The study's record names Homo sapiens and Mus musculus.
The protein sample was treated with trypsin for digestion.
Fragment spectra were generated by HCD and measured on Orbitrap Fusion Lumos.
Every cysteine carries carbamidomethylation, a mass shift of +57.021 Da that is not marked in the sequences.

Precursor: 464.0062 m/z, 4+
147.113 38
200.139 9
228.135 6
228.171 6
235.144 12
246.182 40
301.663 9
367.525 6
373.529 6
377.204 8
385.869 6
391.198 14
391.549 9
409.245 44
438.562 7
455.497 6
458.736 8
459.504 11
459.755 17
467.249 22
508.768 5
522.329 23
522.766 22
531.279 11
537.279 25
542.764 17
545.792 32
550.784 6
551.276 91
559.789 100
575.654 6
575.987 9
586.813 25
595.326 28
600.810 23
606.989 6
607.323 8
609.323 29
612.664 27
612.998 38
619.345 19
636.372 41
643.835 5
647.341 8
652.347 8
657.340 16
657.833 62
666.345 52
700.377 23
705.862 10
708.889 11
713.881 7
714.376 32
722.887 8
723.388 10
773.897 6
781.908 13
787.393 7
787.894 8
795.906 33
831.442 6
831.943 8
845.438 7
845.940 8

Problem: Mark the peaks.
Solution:
- 147.113: y1+ +K
- 246.182: y2+ +V
- 409.245: y3+ +Y
- 522.329: y4+ +L
- 636.372: y5+ +N
- 575.654: y14+++
- 467.249: b7++
- 531.279: b8++ +Q
- 559.789: b9++ +G
- 373.529: b9+++
- 609.323: b10++ +V
- 666.345: b11++ +N
- 722.887: b12++ +L
- 228.171: y2-H2O+
- 619.345: y5-NH3+
- 377.204: b6-NH3++
- 458.736: b7-NH3++
- 522.766: b8-NH3++
- 550.784: b9-H2O++
- 551.276: b9-NH3++
- 600.810: b10-NH3++
- 657.340: b11-H2O++
- 657.833: b11-NH3++
- 713.881: b12-H2O++
- 714.376: b12-NH3++
- 795.906: b13-NH3++
- 845.438: b14-NH3++
- 459.504: precursor-H2O++++
- 459.755: precursor-NH3++++
- 200.139: int. NL-CO
- 228.135: int. NL
- 391.198: int. NLY
- 575.987: y14+++ isotope
- 723.388: b12++ isotope
- 845.940: b14-NH3++ isotope

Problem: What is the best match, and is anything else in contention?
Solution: QDRITRYQGVNLYVK (secure)

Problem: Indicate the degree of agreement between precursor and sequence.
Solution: The mass error is +0.1 ppm, as the calculated m/z is 464.0062.

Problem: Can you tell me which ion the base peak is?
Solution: The m/z 559.789 peak is b9++, meaning the first 9 residues (QDRITRYQG), charge 2+.